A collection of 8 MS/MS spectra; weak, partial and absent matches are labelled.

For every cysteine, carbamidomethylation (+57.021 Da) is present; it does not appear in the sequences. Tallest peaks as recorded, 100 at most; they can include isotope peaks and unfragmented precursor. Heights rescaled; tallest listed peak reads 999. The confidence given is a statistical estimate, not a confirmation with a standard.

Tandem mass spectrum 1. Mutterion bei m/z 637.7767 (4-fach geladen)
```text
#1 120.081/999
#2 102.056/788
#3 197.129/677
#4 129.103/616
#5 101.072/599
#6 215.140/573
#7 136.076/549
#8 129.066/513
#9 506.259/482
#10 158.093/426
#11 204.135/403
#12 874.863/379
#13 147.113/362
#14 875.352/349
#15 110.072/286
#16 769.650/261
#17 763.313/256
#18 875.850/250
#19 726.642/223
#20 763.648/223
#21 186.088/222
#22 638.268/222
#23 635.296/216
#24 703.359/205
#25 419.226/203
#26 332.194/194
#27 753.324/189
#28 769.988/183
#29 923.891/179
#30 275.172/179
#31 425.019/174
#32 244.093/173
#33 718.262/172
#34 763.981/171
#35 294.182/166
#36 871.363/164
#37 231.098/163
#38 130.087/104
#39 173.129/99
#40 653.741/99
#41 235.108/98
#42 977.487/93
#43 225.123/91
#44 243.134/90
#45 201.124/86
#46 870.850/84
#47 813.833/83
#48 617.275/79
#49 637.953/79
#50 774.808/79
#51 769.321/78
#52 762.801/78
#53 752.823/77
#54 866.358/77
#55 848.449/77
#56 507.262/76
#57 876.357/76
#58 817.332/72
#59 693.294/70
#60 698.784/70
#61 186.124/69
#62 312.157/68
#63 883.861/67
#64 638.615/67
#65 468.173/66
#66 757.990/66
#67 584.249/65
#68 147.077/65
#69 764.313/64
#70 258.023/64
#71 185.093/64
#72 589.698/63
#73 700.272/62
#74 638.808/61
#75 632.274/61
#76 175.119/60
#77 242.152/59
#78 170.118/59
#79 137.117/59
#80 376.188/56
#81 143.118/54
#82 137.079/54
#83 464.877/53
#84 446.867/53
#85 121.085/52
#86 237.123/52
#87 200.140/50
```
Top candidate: EIETYHNLLEGGQEDFESSGAGK plus a calcium ion in place of two protons (+37.947 Da), site not determined (90%)
Ions assigned: 101.07 -> Imm-Q | 102.06 -> a(1) | 110.07 -> Imm-H | 120.08 -> Imm-F | 121.09 -> Imm-F iso1 | 129.07 -> int(GA) | 129.10 -> y(1)-18 | 130.09 -> y(1)-17 | 136.08 -> Imm-Y | 137.08 -> Imm-Y iso1 | 147.11 -> y(1) | 158.09 -> int(GQ-28) | 186.09 -> int(GQ) | 186.12 -> y(2)-18 | 204.14 -> y(2) | 215.14 -> a(2) | 225.12 -> b(2)-18 | 231.10 -> int(ET) | 243.13 -> b(2) | 244.09 -> int(EGG) | 275.17 -> y(3) | 332.19 -> y(4) | 419.23 -> y(5) | 468.17 -> y(9)^2 | 506.26 -> y(6) | 507.26 -> y(6) iso1 | 635.30 -> y(7) | 653.74 -> y(13)^2 | 718.26 -> y(14)^2 | 769.32 -> y(21)^3 | 774.81 -> y(15)^2 | 874.86 -> b(15)-18^2 | 875.35 -> b(15)-17^2 | 875.85 -> b(15)-17^2 iso1 | 876.36 -> b(15)-17^2 iso2 | 883.86 -> b(15)^2

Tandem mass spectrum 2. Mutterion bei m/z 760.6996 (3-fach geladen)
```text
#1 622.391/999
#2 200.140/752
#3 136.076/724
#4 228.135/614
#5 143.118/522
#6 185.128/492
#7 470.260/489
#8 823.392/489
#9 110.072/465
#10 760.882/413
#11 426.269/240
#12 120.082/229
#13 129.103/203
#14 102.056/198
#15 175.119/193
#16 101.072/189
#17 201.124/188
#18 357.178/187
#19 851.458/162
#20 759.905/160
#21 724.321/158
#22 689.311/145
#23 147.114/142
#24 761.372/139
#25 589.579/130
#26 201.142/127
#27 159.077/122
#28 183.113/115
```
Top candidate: NIELICQENEGENDPVLQR(+10) (90%)
Ions assigned: 101.07 -> Imm-Q | 102.06 -> Imm-E | 185.13 -> y(1) | 200.14 -> a(2) | 201.14 -> a(2) iso1 | 228.14 -> b(2) | 357.18 -> b(3) | 426.27 -> y(3) | 470.26 -> b(4) | 622.39 -> y(5) | 851.46 -> y(7)

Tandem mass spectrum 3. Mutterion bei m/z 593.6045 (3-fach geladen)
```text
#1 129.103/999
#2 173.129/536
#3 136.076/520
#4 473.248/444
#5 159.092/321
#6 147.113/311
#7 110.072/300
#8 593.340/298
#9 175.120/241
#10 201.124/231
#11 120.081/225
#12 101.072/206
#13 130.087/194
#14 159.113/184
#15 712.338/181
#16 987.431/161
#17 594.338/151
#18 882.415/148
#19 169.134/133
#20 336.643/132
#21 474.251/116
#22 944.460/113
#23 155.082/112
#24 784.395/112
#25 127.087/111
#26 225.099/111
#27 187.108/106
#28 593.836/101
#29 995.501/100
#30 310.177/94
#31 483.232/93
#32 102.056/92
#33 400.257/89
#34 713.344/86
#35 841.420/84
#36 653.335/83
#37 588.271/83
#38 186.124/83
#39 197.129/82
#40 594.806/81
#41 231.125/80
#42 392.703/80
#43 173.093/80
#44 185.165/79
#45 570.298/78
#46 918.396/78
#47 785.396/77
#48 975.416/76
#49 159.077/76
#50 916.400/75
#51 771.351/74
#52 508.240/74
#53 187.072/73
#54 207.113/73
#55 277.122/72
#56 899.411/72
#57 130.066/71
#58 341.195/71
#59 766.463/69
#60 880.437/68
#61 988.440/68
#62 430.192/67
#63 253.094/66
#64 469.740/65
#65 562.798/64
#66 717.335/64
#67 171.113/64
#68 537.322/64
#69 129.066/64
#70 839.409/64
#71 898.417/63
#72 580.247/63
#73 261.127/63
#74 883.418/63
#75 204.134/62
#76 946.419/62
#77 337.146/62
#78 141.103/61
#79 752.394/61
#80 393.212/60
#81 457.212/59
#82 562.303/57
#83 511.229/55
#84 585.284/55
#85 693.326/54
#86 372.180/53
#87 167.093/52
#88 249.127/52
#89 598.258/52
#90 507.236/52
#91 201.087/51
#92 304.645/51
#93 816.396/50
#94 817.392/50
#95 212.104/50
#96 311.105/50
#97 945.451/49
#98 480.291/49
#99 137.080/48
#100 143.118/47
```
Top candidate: M(ox)SGKHDVGAYM(diox)LMYK (35%); else M(ox)SGKHDVGAYMLM(diox)YK (35%)
Same sequence; the site is what is uncertain.
Ions assigned for the first candidate: 110.07 -> Imm-H | 129.10 -> y(1)-18 | 130.09 -> y(1)-17 | 136.08 -> Imm-Y | 137.08 -> Imm-Y iso1 | 147.11 -> y(1) | 310.18 -> y(2) | 336.64 -> b(6)^2 | 337.15 -> b(6)^2 iso1 | 717.34 -> y(5) | 771.35 -> b(7) | 816.40 -> y(14)^2 | 899.41 -> b(9)

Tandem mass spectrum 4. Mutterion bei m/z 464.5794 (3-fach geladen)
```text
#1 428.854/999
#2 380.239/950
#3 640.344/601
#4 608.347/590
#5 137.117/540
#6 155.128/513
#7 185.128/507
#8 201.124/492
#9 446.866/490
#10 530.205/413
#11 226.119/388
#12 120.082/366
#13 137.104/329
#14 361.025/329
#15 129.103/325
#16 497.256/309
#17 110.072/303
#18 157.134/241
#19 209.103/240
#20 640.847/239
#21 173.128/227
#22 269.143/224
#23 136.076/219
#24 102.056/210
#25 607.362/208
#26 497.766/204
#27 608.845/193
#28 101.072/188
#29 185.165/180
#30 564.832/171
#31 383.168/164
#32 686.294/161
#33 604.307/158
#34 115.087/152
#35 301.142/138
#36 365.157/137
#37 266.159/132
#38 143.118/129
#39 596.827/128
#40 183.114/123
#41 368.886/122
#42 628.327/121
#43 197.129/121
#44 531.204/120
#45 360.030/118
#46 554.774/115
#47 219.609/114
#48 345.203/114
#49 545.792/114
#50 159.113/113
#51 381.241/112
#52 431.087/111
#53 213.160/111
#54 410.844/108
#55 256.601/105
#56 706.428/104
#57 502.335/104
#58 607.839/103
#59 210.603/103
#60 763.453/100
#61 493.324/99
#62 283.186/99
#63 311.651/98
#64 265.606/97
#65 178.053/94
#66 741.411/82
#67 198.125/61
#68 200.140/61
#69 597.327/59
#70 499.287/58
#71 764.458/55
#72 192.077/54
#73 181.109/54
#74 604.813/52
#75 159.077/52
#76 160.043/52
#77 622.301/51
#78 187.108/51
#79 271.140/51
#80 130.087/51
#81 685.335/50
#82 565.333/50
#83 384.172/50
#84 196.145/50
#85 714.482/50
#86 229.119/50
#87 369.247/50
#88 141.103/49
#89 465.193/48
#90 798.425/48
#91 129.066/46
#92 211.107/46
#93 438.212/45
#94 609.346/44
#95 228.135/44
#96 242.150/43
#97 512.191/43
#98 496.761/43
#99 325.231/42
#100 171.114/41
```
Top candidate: AHSSM(ox)VGVNLPQK(+8) (99%)
Ions assigned: 101.07 -> Imm-Q | 110.07 -> Imm-H | 137.12 -> y(1)-18 | 155.13 -> y(1) | 181.11 -> a(2) | 209.10 -> b(2) | 256.60 -> b(5)-18^2 | 265.61 -> b(5)^2 | 266.16 -> y(2)-17 | 271.14 -> int(GVN) | 283.19 -> y(2) | 345.20 -> y(6)-17^2 | 365.16 -> b(4)-18 | 380.24 -> y(3) | 381.24 -> y(3) iso1 | 383.17 -> b(4) | 384.17 -> b(4) iso1 | 493.32 -> y(4) | 512.19 -> b(5)-18 | 530.21 -> b(5) | 531.20 -> b(5) iso1 | 607.36 -> y(5) | 686.29 -> b(7) | 706.43 -> y(6) | 763.45 -> y(7) | 764.46 -> y(7) iso1

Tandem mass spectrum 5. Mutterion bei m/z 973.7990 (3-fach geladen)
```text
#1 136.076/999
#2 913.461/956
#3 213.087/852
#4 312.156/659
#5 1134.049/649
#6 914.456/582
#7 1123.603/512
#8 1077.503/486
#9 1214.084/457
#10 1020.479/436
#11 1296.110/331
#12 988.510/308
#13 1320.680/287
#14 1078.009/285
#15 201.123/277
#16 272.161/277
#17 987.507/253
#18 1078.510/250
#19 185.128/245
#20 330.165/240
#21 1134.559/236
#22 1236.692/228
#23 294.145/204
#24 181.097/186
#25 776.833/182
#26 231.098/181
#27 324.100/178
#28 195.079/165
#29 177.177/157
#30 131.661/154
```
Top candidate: ETVYCLNDDDETEVLK(+8)EDIIQGFR(+10) (90%)
Ions assigned: 136.08 -> Imm-Y | 185.13 -> y(1) | 201.12 -> int(TV) | 213.09 -> b(2)-18 | 231.10 -> b(2) | 312.16 -> b(3)-18 | 324.10 -> int(YC) | 330.17 -> b(3) | 987.51 -> y(8) | 988.51 -> y(8) iso1 | 1020.48 -> y(17)^2 | 1077.50 -> y(18)^2 | 1078.01 -> y(18)^2 iso1 | 1078.51 -> y(18)^2 iso2 | 1123.60 -> y(9) | 1134.05 -> y(19)^2 | 1134.56 -> y(19)^2 iso1 | 1214.08 -> y(20)^2 | 1236.69 -> y(10)

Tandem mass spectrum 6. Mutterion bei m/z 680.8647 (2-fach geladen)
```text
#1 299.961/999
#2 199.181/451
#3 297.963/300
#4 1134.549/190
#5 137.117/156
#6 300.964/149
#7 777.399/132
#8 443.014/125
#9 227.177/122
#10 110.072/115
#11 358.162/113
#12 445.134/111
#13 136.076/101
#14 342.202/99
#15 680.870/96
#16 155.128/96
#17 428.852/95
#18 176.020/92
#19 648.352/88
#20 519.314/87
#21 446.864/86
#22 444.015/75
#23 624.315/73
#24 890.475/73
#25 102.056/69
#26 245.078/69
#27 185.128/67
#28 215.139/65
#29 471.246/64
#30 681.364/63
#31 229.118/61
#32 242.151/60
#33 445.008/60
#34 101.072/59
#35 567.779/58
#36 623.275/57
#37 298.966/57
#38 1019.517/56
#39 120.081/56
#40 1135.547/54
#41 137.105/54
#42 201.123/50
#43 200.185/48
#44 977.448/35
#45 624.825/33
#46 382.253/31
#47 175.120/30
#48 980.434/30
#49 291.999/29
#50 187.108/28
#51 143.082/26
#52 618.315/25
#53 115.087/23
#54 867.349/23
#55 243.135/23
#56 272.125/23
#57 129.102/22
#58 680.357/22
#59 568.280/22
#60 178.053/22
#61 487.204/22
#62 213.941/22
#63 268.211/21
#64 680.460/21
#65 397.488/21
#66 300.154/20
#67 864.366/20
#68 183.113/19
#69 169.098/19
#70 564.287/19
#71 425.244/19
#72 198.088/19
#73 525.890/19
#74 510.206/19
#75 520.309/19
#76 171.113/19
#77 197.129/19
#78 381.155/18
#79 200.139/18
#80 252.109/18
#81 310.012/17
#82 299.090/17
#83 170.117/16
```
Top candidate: ILDEIEEHNIK(+8) (99%)
Ions assigned: 102.06 -> Imm-E | 110.07 -> Imm-H | 137.12 -> y(1)-18 | 155.13 -> y(1) | 199.18 -> a(2) | 200.19 -> a(2) iso1 | 227.18 -> b(2) | 268.21 -> y(2) | 342.20 -> b(3) | 358.16 -> int(LDE) | 382.25 -> y(3) | 471.25 -> b(4) | 487.20 -> int(DEIE) | 519.31 -> y(4) | 567.78 -> y(9)^2 | 568.28 -> y(9)^2 iso1 | 624.32 -> y(10)^2 | 648.35 -> y(5) | 777.40 -> y(6) | 890.48 -> y(7) | 1019.52 -> y(8) | 1134.55 -> y(9) | 1135.55 -> y(9) iso1

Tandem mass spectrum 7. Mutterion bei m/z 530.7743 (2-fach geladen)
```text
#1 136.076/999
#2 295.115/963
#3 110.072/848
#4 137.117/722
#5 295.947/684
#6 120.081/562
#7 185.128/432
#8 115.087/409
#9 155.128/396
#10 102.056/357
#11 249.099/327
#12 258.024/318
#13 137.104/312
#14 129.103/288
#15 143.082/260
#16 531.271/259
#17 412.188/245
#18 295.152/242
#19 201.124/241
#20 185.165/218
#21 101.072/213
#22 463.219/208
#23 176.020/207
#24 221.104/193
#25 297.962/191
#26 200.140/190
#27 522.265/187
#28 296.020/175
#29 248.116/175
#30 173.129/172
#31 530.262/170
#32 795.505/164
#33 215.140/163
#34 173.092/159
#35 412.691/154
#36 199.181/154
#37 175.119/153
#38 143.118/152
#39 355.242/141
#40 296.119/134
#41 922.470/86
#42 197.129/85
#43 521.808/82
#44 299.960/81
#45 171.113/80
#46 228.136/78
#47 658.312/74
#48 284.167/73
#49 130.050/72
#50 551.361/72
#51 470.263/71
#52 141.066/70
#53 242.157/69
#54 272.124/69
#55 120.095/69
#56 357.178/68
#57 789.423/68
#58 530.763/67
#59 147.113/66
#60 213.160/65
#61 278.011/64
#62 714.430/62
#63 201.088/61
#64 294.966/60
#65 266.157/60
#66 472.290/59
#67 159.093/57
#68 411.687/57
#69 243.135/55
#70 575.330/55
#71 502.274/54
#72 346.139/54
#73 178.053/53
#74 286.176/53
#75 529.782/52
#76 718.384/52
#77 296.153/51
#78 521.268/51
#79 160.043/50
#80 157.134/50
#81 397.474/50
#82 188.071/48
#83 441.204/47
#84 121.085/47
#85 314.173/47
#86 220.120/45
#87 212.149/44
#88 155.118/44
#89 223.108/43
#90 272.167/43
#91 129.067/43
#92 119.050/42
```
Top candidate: AAEAFSELSK(+8) (65%)
Ions assigned: 102.06 -> Imm-E | 115.09 -> a(2) | 120.08 -> Imm-F | 121.09 -> Imm-F iso1 | 137.12 -> y(1)-18 | 143.08 -> b(2) | 155.13 -> y(1) | 242.16 -> y(2) | 272.12 -> b(3) | 355.24 -> y(3) | 522.27 -> p-17^2 | 718.38 -> y(6) | 789.42 -> y(7)

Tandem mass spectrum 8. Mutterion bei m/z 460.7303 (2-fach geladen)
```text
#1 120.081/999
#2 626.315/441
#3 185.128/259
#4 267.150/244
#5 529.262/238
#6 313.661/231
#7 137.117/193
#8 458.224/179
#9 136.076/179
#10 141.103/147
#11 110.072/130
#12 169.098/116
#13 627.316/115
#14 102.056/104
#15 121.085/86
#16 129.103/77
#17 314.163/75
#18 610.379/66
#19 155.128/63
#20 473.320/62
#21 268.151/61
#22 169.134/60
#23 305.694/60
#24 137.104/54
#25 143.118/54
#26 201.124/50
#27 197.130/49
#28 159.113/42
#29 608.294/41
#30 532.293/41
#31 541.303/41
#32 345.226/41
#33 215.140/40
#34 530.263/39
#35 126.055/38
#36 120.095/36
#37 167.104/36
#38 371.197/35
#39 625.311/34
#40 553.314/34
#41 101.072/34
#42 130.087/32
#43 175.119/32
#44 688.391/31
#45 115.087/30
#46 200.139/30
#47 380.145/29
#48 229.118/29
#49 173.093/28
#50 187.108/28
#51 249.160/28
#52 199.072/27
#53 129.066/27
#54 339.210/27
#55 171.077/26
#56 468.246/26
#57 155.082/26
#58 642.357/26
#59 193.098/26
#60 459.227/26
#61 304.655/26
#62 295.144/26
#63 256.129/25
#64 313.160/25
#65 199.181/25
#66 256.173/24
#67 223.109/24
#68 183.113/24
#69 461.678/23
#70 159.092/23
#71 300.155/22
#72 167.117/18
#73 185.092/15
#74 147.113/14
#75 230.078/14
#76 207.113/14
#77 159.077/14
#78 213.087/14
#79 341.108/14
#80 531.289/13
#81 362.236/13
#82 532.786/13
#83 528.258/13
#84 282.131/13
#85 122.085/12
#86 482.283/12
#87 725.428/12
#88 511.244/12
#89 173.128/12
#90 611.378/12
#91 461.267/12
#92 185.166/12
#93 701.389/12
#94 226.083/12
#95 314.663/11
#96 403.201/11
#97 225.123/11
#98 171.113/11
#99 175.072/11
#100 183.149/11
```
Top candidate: FFPASADR(+10) (99%)
Ions assigned: 120.08 -> Imm-F | 121.09 -> Imm-F iso1 | 141.10 -> int(PA-28) | 159.08 -> int(AS) | 167.12 -> y(1)-18 | 169.10 -> int(PA) | 185.13 -> y(1) | 256.13 -> y(5)-18^2 | 267.15 -> a(2) | 268.15 -> a(2) iso1 | 295.14 -> b(2) | 300.16 -> y(2) | 304.66 -> y(6)-18^2 | 313.66 -> y(6)^2 | 314.16 -> y(6)^2 iso1 | 314.66 -> y(6)^2 iso2 | 403.20 -> int(FPAS) | 458.22 -> y(4) | 459.23 -> y(4) iso1 | 529.26 -> y(5) | 530.26 -> y(5) iso1 | 626.32 -> y(6) | 627.32 -> y(6) iso1

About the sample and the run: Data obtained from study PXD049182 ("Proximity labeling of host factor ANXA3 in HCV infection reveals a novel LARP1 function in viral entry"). The protease here was trypsin. Data were collected with HCD fragmentation on Q Exactive.